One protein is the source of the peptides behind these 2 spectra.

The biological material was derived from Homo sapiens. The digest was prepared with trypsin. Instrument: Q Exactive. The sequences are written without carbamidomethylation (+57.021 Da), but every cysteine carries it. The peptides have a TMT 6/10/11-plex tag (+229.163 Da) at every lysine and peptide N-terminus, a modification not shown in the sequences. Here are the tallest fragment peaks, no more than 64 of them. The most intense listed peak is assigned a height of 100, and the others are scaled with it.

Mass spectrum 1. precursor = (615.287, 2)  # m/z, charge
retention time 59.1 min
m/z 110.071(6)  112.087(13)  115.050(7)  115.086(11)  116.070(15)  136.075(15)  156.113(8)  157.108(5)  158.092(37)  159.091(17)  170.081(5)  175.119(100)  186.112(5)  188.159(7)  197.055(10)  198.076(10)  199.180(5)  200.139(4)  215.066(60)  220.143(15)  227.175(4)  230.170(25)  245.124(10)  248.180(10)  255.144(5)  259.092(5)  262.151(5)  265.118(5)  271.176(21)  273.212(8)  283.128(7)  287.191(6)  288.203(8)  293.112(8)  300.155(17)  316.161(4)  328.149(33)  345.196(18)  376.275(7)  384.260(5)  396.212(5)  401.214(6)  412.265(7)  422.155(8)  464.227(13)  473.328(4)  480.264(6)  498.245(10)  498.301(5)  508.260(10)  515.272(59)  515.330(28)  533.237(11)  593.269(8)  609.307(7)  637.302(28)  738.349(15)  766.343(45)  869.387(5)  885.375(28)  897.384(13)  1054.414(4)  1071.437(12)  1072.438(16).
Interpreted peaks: [(175.119, "y_1"), (262.151, "y_2"), (464.227, "y_4"), (593.269, "y_5"), (885.375, "y_7"), (345.196, "b_1"), (508.260, "b_2"), (637.302, "b_3"), (766.343, "b_4"), (897.384, "b_5"), (157.108, "y_1-H2O"), (158.092, "y_1-NH3"), (245.124, "y_2-NH3"), (316.161, "y_3-NH3"), (480.264, "a_2"), (609.307, "a_3"), (738.349, "a_4"), (869.387, "a_5"), (422.155, "internal YEE"), (112.087, "immonium R-NH3"), (136.075, "immonium Y"), (230.170, "tag ion")]
Candidate sequences:
  DYEEMASR: 99%

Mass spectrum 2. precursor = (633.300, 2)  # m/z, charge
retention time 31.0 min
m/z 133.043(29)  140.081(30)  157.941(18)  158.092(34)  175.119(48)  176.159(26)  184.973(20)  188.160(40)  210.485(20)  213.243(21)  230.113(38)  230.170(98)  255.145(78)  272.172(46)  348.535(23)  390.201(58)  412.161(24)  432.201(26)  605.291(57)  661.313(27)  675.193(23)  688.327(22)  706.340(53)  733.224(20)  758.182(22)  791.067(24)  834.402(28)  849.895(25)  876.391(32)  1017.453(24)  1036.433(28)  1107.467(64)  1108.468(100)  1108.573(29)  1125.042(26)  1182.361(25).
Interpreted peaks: [(175.119, "y_1"), (272.172, "y_2"), (432.201, "y_3"), (661.313, "y_5"), (876.391, "y_7"), (390.201, "b_1"), (605.291, "b_3"), (706.340, "b_4"), (834.402, "b_5"), (158.092, "y_1-NH3"), (255.145, "y_2-NH3"), (688.327, "b_4-H2O"), (133.043, "immonium C(cam)"), (230.170, "tag ion")]
Candidate sequences:
  CSQTQCPR: 99%

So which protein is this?
Protein PML (PML, P29590).

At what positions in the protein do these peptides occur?
DYEEMASR (308-315), CSQTQCPR (479-486).

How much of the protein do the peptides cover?
Of 882 residues, they cover 16 (2%).